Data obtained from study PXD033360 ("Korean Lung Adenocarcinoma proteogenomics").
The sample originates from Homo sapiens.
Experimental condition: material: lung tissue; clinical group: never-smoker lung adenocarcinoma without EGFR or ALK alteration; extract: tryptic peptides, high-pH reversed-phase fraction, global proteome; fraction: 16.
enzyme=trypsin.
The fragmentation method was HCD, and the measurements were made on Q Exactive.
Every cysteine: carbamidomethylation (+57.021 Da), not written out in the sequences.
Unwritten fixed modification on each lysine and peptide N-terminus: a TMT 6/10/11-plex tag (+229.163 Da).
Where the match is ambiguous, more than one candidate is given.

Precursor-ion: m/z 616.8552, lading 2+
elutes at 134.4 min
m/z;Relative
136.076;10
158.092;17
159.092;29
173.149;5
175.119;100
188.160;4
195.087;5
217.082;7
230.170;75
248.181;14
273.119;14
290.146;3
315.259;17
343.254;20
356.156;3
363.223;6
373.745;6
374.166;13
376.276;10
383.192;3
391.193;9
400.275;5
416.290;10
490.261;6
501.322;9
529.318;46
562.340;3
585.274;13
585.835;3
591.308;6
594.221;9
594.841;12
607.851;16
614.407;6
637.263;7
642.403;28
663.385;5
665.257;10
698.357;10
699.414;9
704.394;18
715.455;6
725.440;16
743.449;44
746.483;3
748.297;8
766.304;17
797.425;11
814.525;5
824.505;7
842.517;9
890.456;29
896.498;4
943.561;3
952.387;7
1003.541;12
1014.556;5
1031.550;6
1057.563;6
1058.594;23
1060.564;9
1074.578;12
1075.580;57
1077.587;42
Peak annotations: y1 +R at 175.119, y2 +D at 290.146, y3 +T at 391.193, y4 +V at 490.261, y5 +T at 591.308, y6 +L at 704.394, y8 +GE at 890.456, b1 +L at 343.254, b2 +G at 400.275, b3 +E at 529.318, b4 +L at 642.403, b5 +T at 743.449, b6 +V at 842.517, b7 +T at 943.561, b8 +D at 1058.594, y1-17 at 158.092, y2-17 at 273.119, y3-17 at 374.166, b5-18 at 725.440, b6-18 at 824.505, a1 at 315.259, a3 at 501.322, a4 at 614.407, a5 at 715.455, a6 at 814.525, prec-18^2 at 607.851, internal-TD at 217.082, intact tag at 230.170
Possible identities:
1. LGELTVTDR (99%)
Molecular formula: C50[13C]4H94N13[15N]O18
Error: -1.3 ppm
Matched intensity: 59%
Backbone bonds with an ion: 8 of 8
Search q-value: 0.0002
Protein match: Tenascin-X (TNXB, P22105)
Location: 1065-1073
Protein's organism: Homo sapiens
Residues whose order the peaks leave open: none